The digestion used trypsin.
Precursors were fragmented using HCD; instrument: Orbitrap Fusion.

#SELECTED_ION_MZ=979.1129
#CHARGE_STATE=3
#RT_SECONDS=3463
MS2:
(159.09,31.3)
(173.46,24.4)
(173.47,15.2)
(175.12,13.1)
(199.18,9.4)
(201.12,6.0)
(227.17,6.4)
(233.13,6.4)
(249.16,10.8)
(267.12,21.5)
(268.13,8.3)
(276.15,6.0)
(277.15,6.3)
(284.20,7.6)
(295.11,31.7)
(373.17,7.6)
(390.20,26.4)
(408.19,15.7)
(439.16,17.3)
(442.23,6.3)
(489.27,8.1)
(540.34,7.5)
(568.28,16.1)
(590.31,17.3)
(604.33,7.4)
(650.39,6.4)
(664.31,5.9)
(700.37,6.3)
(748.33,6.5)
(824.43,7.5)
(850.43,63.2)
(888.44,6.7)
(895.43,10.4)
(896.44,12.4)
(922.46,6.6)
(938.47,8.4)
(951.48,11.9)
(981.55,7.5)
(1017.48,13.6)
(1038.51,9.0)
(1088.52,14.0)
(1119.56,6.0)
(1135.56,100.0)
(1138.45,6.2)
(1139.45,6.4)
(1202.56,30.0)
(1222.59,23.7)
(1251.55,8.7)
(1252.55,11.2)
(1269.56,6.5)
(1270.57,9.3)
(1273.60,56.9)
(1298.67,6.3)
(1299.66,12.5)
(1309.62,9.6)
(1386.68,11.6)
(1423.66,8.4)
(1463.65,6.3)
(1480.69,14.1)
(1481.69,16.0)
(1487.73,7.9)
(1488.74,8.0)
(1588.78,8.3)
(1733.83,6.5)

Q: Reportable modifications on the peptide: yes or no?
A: Yes: carbamidomethylation on C9.

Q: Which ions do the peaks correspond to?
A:
- 159.09: imm. W
- 201.12: internal SI
- 249.16: internal YI-CO
- 267.12: a2
- 276.15: y2
- 277.15: internal YI
- 295.11: b2
- 373.17: y3-NH3
- 390.20: y3
- 408.19: b3
- 489.27: y4
- 568.28: y10(2+)
- 590.31: y5
- 664.31: b6
- 748.33: b7-NH3
- 850.43: y7
- 951.48: y8
- 1038.51: y9
- 1135.56: y10
- 1138.45: b11-H2O
- 1139.45: b11-NH3
- 1222.59: y11
- 1251.55: b12-H2O
- 1269.56: b12
- 1309.62: y12
- 1423.66: y13
- 1463.65: y14-NH3
- 1480.69: y14
- 1481.69: y14+i

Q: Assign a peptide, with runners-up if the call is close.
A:
  MYIANATGC[Carbamidomethyl]SSIWGNSSPSTPYTVNEK (prob. 0.99)